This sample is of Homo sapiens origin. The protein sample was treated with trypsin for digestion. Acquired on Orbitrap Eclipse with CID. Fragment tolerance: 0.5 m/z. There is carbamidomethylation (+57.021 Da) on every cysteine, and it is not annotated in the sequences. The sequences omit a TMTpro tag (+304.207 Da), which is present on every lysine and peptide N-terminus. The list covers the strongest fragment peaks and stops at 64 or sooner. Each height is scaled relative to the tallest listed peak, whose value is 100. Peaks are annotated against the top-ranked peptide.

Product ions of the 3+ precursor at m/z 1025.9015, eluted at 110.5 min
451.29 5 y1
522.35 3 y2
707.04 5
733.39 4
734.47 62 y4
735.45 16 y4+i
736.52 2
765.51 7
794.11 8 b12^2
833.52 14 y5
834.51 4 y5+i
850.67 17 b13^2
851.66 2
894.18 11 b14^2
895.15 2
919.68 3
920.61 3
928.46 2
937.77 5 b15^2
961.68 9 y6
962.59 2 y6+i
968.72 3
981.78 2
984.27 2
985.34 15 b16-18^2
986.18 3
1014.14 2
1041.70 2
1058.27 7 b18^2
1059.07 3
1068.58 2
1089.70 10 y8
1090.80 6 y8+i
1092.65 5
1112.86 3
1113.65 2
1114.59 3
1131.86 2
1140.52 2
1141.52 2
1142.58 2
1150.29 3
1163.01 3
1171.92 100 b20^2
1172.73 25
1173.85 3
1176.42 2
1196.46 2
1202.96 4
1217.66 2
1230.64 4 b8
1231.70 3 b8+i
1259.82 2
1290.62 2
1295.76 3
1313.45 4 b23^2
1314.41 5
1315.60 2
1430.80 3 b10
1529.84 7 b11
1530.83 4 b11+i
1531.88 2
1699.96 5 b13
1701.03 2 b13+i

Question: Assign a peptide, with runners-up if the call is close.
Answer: TNLESAFYSIVGLSSLGAQVPDAK
Estimated confidence: 99%

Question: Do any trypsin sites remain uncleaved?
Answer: No.

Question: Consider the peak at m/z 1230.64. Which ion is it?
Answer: What appears at m/z 1230.64 is b8, namely the first 8 residues (TNLESAFY), charge 1+.